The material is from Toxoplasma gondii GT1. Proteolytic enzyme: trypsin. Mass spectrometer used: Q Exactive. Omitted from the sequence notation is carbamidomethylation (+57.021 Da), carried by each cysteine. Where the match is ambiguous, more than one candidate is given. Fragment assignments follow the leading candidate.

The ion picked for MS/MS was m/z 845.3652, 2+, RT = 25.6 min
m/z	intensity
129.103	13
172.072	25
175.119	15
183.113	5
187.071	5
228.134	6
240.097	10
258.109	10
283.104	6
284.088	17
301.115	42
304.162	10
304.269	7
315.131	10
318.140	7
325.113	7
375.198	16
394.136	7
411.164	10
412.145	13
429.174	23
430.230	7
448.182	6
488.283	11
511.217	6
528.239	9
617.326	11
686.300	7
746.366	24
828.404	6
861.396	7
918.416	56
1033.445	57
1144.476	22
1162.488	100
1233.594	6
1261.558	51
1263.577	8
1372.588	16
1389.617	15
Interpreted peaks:
- 175.119: y1 +R
- 304.162: y2 +E
- 375.198: y3 +A
- 488.283: y4 +L
- 617.326: y5 +E
- 746.366: y6 +E
- 861.396: y7 +D
- 918.416: y8 +G
- 1033.445: y9 +D
- 1162.488: y10 +E
- 1261.558: y11 +V
- 1389.617: y12 +Q
- 172.072: b2 +NG
- 301.115: b3 +E
- 429.174: b4 +Q
- 528.239: b5 +V
- 1144.476: y10-18
- 1372.588: y12-17
- 686.300: y12-18(2+)
- 283.104: b3-18
- 284.088: b3-17
- 411.164: b4-18
- 412.145: b4-17
- 511.217: b5-17
- 187.071: int(GE)
- 228.134: int(QV)
- 240.097: int(EQ-18)
- 258.109: int(EQ)
- 315.131: int(GEQ)
Hits: {"NGEQVEDGDEELAER": 0.99}
Modifications: none | Theoretical neutral mass: 1688.7126 Da | Precursor mass error: +1.9 ppm | Explained intensity: 88% | Bond coverage: 13 of 14 | Species: Toxoplasma gondii | Precursor neutral mass: 1688.716 Da | Residues the ladder does not order: N1-G2